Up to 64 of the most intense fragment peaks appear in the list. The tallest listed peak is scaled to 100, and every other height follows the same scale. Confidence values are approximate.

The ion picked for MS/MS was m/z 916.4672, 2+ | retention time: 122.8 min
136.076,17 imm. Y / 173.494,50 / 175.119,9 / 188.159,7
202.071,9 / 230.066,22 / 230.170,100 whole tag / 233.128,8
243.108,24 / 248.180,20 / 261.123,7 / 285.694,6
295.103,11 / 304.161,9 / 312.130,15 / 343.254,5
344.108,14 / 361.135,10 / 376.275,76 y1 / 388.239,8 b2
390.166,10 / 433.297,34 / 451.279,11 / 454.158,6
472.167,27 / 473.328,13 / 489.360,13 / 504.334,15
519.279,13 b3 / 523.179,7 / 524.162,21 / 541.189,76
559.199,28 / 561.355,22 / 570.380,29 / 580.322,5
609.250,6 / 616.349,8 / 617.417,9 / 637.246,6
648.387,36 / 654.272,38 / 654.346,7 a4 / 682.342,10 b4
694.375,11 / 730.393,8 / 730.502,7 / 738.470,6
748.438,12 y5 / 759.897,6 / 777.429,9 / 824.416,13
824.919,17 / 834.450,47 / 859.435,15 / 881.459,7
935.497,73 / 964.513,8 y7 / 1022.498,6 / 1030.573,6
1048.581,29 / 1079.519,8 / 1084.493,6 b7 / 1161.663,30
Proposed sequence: [TMT6plex]-GTMYWTDSGLDK[TMT6plex] (0.90)
Formula: C76[13C]8H128N16[15N]2O25S; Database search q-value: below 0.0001; Measured neutral mass: 1830.920 Da; Residues whose order the peaks leave open: G1-T2, T6-D7, S8-D11

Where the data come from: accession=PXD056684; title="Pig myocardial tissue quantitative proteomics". The sample was sourced from Sus scrofa domesticus. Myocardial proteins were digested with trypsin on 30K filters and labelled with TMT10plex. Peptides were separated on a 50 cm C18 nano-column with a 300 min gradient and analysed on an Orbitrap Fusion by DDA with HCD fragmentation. Sample conditions: strain: Large White; material: myocardial tissue. The digest was prepared with trypsin. The instrument was Orbitrap Fusion, and the fragmentation method was HCD.